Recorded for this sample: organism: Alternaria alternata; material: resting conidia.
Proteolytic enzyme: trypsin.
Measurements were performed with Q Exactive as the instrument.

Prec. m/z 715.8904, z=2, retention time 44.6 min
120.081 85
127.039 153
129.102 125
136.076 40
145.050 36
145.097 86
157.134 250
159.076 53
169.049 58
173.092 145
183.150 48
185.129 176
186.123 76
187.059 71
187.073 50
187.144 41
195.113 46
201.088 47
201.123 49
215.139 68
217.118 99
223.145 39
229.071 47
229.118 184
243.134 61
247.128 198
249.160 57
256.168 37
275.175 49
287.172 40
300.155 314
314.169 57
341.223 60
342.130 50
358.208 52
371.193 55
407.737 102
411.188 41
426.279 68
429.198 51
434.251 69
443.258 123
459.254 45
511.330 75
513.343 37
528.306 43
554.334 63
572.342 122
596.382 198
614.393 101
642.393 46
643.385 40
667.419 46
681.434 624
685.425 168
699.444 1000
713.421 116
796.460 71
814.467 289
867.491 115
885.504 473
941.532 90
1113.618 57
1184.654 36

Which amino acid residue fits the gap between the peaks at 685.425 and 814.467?
Gap 129.042: glutamate (E), residue mass 129.043.

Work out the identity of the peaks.
885.50 b9 | 300.16 y3-H2O | 814.47 b8 | 247.13 y2 | 229.12 y2-H2O | 685.43 b7 | 173.09 b2 | 443.26 b9 2+ | 572.34 b6 | 867.49 b9-H2O | 407.74 b8 2+ | 145.10 a2 | 796.46 b8-H2O | 434.25 b9-H2O 2+ | 554.33 b6-H2O | 1113.62 b11 | 314.17 internal-LEA | 371.19 internal-AIDA | 358.21 b4 | 429.20 internal-EAID | 667.42 b7-H2O | 459.25 b5 | 287.17 internal-TGK | 1184.65 b12

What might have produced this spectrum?
ATGKTLLEAIDAID - firm, 99%

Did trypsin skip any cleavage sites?
The enzyme failed to cut after K4, giving a count of 1.

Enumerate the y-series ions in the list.
y2.

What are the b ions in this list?
b2, b4, b5, b6, b7, b8, b9, b11 and b12.